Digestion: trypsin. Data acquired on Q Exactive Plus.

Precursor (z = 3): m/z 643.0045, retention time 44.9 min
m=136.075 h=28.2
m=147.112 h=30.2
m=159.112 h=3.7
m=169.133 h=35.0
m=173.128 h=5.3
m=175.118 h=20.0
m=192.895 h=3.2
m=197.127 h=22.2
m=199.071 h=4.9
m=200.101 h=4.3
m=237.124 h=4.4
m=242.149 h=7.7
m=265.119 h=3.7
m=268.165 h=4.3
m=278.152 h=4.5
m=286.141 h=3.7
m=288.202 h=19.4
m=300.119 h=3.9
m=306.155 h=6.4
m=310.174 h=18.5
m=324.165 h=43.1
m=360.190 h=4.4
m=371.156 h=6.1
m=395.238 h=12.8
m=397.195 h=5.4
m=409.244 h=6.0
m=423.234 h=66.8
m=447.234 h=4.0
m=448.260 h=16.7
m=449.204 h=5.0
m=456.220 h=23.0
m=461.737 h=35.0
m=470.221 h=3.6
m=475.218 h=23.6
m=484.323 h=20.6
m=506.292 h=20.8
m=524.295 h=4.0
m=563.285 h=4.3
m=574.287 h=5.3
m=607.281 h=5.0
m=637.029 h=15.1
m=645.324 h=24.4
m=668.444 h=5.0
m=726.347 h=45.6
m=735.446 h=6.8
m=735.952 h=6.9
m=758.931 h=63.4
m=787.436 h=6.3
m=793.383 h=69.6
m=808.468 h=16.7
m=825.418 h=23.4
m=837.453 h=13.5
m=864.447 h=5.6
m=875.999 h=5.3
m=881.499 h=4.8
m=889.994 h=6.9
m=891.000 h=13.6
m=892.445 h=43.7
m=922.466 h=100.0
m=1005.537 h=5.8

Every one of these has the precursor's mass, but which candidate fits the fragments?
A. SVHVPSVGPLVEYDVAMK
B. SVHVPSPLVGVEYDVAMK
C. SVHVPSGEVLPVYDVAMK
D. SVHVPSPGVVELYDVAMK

Answer: C
Ion types: b and y; matched: 8 for A, 8 for B, 14 for C and 8 for D.

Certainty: 0.99
What each peak is: 922.466 = y8, 793.383 = b8, 423.234 = b4, 726.347 = y6, 892.445 = b9, 324.165 = b3, 461.737 = y8^2, 169.133 = int VP-28, 147.112 = y1, 136.075 = imm Y, 645.324 = int PVYDVA, 475.218 = int PVYD, 825.418 = y7, 197.127 = int VP, 448.260 = y4, 395.238 = a4, 306.155 = b3-18, 371.156 = int PSGE, 1005.537 = b10, 397.195 = b8^2, 574.287 = int PVYDV, 449.204 = int YDVA, 278.152 = y2, 360.190 = int PVY, 563.285 = y5, 286.141 = int GEV, 159.112 = a2, 470.221 = int PSGEV